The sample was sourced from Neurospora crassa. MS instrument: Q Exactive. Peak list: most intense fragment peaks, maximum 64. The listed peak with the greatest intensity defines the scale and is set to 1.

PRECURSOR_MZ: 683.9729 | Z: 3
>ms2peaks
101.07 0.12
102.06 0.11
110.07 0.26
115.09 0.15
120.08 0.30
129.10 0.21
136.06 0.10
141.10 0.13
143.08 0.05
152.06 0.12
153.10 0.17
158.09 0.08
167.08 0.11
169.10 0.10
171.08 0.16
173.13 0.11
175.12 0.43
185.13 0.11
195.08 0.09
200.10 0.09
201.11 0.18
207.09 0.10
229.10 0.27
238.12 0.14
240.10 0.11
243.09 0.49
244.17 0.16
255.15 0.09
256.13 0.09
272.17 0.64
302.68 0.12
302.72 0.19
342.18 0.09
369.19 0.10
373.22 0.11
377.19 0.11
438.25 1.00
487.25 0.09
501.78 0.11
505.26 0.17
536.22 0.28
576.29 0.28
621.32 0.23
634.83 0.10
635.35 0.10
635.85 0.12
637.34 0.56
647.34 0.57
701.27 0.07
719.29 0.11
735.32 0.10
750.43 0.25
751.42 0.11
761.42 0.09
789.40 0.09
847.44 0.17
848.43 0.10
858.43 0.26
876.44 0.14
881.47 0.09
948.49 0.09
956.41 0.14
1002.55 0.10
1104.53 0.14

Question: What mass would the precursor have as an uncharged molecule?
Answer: The neutral mass is 2048.897 Da, from (m/z − 1.00728) × 3.

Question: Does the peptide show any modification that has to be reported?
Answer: Yes. To be listed: phosphorylation on S3 and phosphorylation on S16.

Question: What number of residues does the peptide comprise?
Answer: 18 residues.

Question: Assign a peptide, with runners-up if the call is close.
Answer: AVS[+79.9663]HPFPASPMIAQPS[+79.9663]PR - 98%

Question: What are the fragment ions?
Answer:
- 438.25: y4-H3PO4
- 272.17: y2
- 637.34: y6-H3PO4
- 175.12: y1
- 120.08: imm(F)
- 536.22: y4
- 229.10: int PM
- 110.07: imm(H)
- 750.43: y7-H3PO4
- 621.32: b6-H3PO4
- 201.11: int PM-CO
- 153.10: b2-H2O
- 1104.53: b11-H3PO4
- 238.12: int PAS-H2O
- 876.44: b9-H3PO4
- 956.41: b9-H2O
- 141.10: int PA-CO
- 101.07: imm(Q)
- 377.19: b4-H3PO4
- 751.42: y7-H3PO4 iso1
- 719.29: b6
- 185.13: int IA
- 735.32: y6
- 169.10: int PA
- 200.10: int AQ
- 342.18: int PFP
- 256.13: int PAS
- 789.40: b8-H3PO4
- 255.15: y2-NH3
- 487.25: b10-H3PO4++
- 881.47: y8-H3PO4
- 158.09: y1-NH3

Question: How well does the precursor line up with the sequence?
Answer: The calculated m/z equals 683.9721; accordingly, the error equals +1.2 ppm.